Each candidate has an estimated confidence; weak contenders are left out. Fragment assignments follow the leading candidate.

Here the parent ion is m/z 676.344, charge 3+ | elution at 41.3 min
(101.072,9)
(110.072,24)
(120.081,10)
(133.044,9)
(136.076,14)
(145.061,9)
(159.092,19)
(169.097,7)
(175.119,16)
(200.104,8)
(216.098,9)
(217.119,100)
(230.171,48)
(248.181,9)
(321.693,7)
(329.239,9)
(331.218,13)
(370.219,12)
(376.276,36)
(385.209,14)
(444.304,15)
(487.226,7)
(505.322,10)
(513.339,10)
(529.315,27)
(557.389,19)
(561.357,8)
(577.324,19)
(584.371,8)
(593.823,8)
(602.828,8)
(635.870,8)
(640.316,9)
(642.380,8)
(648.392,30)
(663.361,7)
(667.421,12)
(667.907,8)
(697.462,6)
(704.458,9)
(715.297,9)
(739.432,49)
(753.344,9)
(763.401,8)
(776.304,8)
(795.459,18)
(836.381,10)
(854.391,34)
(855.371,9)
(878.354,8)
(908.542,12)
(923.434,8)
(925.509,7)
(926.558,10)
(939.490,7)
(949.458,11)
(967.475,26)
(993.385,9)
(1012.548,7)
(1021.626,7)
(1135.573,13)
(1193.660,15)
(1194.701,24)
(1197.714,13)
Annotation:
101.072 imm Q
110.072 imm H
145.061 b2
159.092 imm W
216.098 b3
230.171 cleaved tag
321.693 y3^2+
370.219 y4^2+
376.276 y1
505.322 y2
642.380 y3
663.361 y9^2+
739.432 y4
753.344 b14-NH3^2+
925.509 y5
1012.548 y6
Proposed peptide: SGAQATWAELSWPHEK[TMT6plex] (confidence 99%)
Explained intensity: 28%
From protein: Hemopexin (Hpx, P20059)
Residues: 385-400
Protein's organism: Rattus norvegicus
Order not fixed by the main ion series: S1-G2, Q4-W7, A8-L10

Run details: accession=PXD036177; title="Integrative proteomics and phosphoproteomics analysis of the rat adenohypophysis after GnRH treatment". Origin (species): Rattus norvegicus. Conditions of this sample: material: adenohypophysis; multiplexed conditions: negative control and GnRH (gonadorelin) treated. For digestion, trypsin was used. The instrument in this experiment was Q Exactive HF; ions were fragmented by HCD.